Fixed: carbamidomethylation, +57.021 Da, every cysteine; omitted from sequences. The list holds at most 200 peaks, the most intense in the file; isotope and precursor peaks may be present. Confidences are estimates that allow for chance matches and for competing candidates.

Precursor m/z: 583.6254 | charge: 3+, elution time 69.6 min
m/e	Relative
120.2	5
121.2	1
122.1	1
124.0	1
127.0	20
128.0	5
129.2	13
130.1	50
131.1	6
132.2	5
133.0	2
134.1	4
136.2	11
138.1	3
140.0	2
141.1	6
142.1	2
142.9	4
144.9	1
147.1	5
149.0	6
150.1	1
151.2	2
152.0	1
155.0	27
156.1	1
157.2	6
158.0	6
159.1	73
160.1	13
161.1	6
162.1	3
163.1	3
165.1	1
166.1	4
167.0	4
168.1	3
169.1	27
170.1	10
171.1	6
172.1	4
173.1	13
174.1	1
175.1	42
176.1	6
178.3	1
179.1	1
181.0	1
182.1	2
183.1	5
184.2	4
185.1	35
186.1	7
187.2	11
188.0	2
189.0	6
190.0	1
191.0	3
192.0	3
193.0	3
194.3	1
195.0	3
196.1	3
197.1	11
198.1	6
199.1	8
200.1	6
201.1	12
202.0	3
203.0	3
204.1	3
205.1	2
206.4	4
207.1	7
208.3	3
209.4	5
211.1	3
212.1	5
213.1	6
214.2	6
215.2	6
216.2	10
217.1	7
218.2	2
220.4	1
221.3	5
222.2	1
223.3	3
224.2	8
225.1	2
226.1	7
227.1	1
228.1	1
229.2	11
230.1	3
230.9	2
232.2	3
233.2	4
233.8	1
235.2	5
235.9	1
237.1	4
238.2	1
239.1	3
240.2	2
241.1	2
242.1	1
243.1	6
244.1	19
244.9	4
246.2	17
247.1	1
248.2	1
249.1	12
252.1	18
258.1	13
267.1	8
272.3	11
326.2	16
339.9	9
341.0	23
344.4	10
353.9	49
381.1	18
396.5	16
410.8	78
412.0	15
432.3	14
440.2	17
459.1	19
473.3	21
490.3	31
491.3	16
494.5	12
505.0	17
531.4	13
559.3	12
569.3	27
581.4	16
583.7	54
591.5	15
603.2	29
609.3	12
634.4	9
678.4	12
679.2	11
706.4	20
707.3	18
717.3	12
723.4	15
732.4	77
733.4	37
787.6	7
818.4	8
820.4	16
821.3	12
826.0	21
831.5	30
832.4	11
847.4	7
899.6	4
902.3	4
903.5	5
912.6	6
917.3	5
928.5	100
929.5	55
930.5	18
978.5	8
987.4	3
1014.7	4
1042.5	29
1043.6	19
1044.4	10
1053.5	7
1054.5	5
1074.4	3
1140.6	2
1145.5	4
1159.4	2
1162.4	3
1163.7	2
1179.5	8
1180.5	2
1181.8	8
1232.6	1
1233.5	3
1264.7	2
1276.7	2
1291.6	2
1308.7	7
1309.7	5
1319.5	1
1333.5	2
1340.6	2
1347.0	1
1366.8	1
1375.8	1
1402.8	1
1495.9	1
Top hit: PGWVEHNPVEIWER isolated at M+1, probability 90%; alternatively APWSHQGGTWALPGGAR, probability 5%
More than one peptide fits the precursor and some of the fragments.
PTMs: none; Matched intensity: 45%; Cleavages seen: 12 of 13
Ions assigned for the first candidate: a2 127.0; b2 155.0; y1-NH3 158.0; imm W 159.1; y1 175.1; b3 341.0; b6^2 353.9; b7^2 410.8; b4 440.2; b8^2 459.1; y3-NH3 473.3; y3 490.3; b5 569.3; y9-H2O^2 581.4; y4 603.2; a6 678.4; b6 706.4; y5 732.4; y5 iso1 733.4; b7 820.4; y13^2 826.0; y6 831.5; y6 iso1 832.4; y7 928.5; y7 iso1 929.5; y8 1042.5; y8 iso1 1043.6; b10 1145.5; y10 1308.7; y10 iso1 1309.7

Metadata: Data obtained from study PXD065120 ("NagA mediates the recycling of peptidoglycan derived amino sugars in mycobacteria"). The sample under study is from Mycolicibacterium smegmatis. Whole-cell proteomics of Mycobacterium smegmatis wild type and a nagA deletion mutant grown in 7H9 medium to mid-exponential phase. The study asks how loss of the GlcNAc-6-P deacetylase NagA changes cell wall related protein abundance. The protease here was trypsin. For these measurements the instrument was Orbitrap Fusion. Fragment m/z values are accurate only to about 0.5.